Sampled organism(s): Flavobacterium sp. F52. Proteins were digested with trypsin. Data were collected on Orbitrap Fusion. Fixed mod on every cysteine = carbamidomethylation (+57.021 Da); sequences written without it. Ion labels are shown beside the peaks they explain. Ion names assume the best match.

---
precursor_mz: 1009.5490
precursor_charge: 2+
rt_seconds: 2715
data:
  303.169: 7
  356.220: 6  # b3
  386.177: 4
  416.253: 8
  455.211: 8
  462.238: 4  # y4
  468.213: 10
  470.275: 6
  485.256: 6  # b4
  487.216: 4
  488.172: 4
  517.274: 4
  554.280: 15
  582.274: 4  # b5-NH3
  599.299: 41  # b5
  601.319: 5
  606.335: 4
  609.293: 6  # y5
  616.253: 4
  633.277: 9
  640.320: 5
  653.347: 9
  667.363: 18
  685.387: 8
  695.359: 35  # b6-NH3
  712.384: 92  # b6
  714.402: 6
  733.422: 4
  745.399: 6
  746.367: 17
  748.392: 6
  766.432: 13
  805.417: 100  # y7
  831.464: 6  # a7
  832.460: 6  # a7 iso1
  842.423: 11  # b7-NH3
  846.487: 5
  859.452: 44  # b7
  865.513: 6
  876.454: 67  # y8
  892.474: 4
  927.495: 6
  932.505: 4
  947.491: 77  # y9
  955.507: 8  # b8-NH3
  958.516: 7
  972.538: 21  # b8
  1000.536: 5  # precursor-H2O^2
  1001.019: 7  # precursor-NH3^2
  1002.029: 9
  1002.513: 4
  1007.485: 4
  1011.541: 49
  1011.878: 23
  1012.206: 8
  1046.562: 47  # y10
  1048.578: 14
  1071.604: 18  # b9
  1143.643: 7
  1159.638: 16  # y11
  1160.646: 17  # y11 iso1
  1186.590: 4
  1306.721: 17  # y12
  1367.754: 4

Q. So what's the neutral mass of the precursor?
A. Subtract 1.00728 from the m/z and multiply the result by 2: 2017.083 Da.

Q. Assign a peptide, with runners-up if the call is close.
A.
1. ILEENIFIVAAPVFQ[Deamidated]SAR, probability 0.95